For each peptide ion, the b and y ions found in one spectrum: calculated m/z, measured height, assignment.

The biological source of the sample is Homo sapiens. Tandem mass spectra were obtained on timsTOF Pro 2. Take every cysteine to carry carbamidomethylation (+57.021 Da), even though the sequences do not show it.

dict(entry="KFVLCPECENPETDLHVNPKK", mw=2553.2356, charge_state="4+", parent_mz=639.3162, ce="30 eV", data=[(276.171, 217, "b2"), (372.261, 569, "y3"), (375.239, 543, "b3"), (437.728, 613, "b7^2"), (486.303, 287, "y4"), (488.323, 903, "b4"), (517.744, 778, "b8^2"), (582.265, 504, "b9^2"), (585.372, 443, "y5"), (590.820, 743, "y10^2"), (639.286, 430, "b10^2"), (639.346, 999, "y11^2"), (648.354, 556, "b5"), (696.367, 604, "y12^2"), (722.431, 326, "y6"), (760.889, 400, "y13^2"), (835.515, 265, "y7"), (840.904, 656, "y14^2"), (874.449, 447, "b7"), (950.542, 313, "y8"), (953.952, 573, "y16^2"), (1034.480, 295, "b8"), (1051.589, 308, "y9"), (1163.522, 382, "b9"), (1180.632, 156, "y10"), (1277.565, 165, "b10"), (1277.685, 156, "y11"), (1391.728, 152, "y12")])

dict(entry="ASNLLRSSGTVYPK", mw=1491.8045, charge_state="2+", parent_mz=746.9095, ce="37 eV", data=[(244.166, 999, "y2"), (273.119, 512, "b3"), (386.203, 839, "b4"), (407.229, 655, "y3"), (506.297, 567, "y4"), (607.345, 567, "y5"), (751.398, 80, "y7"), (829.453, 408, "b8"), (838.430, 879, "y8"), (987.522, 687, "b10"), (1086.590, 559, "b11"), (1220.700, 456, "y11"), (1249.654, 879, "b12")])

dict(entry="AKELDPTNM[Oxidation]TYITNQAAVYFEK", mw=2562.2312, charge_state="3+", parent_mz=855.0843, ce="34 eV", data=[(276.155, 275, "y2"), (423.224, 814, "y3"), (435.222, 628, "b8^2"), (442.266, 413, "b4"), (478.248, 832, "y8^2"), (508.740, 574, "b9^2"), (535.269, 443, "y9^2"), (557.293, 724, "b5"), (559.263, 293, "b10^2"), (585.793, 766, "y10^2"), (586.287, 508, "y4"), (640.795, 796, "b11^2"), (642.335, 999, "y11^2"), (685.356, 993, "y5"), (697.337, 748, "b12^2"), (723.867, 526, "y12^2"), (747.861, 784, "b13^2"), (755.393, 395, "b7"), (756.393, 712, "y6"), (774.391, 622, "y13^2"), (804.882, 784, "b14^2"), (827.430, 682, "y7"), (847.908, 502, "y14^2"), (868.912, 479, "b15^2"), (869.436, 736, "b8"), (904.430, 526, "b16^2"), (904.930, 539, "y15^2"), (939.949, 413, "b17^2"), (955.454, 832, "y16^2"), (955.488, 628, "y8"), (989.483, 437, "b18^2"), (1003.980, 981, "y17^2"), (1016.472, 497, "b9"), (1069.531, 927, "y9"), (1071.015, 461, "b19^2"), (1117.519, 174, "b10"), (1144.549, 293, "b20^2"), (1170.579, 293, "y10"), (1209.070, 437, "b21^2"), (1280.583, 461, "b11"), (1283.663, 520, "y11"), (1393.667, 497, "b12"), (1446.726, 383, "y12"), (1494.714, 293, "b13"), (1547.774, 126, "y13")])

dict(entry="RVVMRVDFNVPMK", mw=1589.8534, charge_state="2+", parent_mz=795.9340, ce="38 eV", data=[(375.206, 519, "y3"), (474.274, 663, "y4"), (486.286, 999, "b4"), (735.386, 991, "y6"), (850.413, 823, "y7"), (856.482, 320, "b7"), (949.481, 368, "y8"), (1434.760, 320, "y12")])

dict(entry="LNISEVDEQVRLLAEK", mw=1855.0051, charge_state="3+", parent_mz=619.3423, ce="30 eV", data=[(228.134, 143, "b2"), (341.218, 324, "b3"), (347.193, 577, "y3"), (460.277, 200, "y4"), (543.319, 328, "y9^2"), (557.293, 268, "b5"), (600.833, 275, "y10^2"), (650.367, 211, "y11^2"), (714.888, 988, "y12^2"), (758.404, 550, "y13^2"), (814.946, 999, "y14^2"), (828.530, 509, "y7"), (871.968, 452, "y15^2"), (956.589, 468, "y8"), (1428.769, 173, "y12")])

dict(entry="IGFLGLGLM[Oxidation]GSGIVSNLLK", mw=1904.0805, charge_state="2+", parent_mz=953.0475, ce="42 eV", data=[(318.181, 484, "b3"), (373.281, 656, "y3"), (431.265, 884, "b4"), (487.324, 604, "y4"), (488.287, 821, "b5"), (574.356, 516, "y5"), (601.371, 815, "b6"), (658.392, 554, "b7"), (673.424, 598, "y6"), (771.476, 948, "b8"), (786.508, 484, "y7"), (843.530, 643, "y8"), (918.512, 617, "b9"), (930.562, 420, "y9"), (987.583, 999, "y10"), (1062.565, 127, "b11"), (1134.619, 420, "y11"), (1232.671, 445, "b13"), (1247.703, 382, "y12"), (1304.724, 643, "y13"), (1331.739, 216, "b14"), (1474.830, 535, "y15"), (1587.914, 280, "y16")])